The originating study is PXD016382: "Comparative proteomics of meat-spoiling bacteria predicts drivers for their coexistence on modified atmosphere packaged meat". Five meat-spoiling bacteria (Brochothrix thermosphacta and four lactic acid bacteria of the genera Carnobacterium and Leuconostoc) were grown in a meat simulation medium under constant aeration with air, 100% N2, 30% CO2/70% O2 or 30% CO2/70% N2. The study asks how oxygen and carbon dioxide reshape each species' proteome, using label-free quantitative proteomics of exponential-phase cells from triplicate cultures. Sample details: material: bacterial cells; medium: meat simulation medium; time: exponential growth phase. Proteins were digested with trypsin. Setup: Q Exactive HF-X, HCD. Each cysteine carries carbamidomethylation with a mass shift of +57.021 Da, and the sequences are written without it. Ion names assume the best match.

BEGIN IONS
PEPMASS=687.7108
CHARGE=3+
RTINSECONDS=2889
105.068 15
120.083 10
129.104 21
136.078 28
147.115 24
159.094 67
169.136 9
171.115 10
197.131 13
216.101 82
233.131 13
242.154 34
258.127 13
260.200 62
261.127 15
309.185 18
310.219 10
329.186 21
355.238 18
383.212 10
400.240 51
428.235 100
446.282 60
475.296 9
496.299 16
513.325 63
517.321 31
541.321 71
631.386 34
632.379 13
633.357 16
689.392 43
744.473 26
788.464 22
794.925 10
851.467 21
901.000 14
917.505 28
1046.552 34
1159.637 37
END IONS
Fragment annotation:
* 147.115 = y(1) +K
* 475.296 = y(4) +INT
* 631.386 = y(6) +GV
* 744.473 = y(7) +I
* 794.925 = y(15)²⁺
* 851.467 = y(16)²⁺ +I
* 901.000 = y(17)²⁺ +V
* 633.357 = y(18)³⁺ +P
* 261.127 = b(2) +YP
* 129.104 = y(1)-H2O
* 233.131 = a(2)
* 136.078 = imm(Y)
Top candidate: YPVIENGDKDSVIGVINTK - 0.90
Mods: none
Precursor mass error: +15.3 ppm
Backbone bonds with an ion: 8 of 18
Precursor neutral mass: 2060.111 Da
Order taken from the database: E5-V12, G14-V15, I16-T18